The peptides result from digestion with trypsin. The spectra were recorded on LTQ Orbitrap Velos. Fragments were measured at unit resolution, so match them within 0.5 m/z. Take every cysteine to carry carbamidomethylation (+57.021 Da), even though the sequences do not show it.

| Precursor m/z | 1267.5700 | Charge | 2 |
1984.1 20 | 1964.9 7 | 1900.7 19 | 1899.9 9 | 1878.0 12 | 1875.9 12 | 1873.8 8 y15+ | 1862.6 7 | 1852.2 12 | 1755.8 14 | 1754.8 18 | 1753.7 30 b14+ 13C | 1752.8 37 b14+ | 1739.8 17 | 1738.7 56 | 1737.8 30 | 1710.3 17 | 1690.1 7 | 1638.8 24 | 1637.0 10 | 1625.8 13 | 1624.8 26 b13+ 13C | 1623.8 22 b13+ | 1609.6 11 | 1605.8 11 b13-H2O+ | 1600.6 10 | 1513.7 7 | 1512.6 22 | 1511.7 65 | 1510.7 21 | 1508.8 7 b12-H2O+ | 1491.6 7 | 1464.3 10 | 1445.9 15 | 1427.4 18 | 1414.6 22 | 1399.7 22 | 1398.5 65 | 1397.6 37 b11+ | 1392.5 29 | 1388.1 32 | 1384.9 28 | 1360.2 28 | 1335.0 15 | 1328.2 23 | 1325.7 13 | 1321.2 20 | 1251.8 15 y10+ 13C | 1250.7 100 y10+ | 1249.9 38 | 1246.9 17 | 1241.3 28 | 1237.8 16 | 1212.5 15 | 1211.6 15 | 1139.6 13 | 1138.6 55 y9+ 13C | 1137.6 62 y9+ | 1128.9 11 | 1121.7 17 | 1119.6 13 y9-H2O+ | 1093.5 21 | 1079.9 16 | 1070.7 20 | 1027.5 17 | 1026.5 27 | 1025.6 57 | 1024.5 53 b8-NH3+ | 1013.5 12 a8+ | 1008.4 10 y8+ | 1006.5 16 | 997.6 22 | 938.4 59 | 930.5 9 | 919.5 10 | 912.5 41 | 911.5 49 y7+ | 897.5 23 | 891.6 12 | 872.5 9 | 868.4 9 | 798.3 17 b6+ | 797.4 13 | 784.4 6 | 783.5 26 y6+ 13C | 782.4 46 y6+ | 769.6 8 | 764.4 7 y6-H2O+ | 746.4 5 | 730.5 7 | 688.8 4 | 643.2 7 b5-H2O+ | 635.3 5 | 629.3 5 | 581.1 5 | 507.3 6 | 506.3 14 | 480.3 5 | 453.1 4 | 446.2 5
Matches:
1. EQM(+15.99)KQHQDSRLEPEPHEEDR (prob. 0.90)
Elemental formula: C102H160N34O40S; Theoretical neutral mass: 2533.1252 Da; Intensity explained: 31%; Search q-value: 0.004; Order not shown by the fragments: E1-Q5, Q7-R10, P15-R20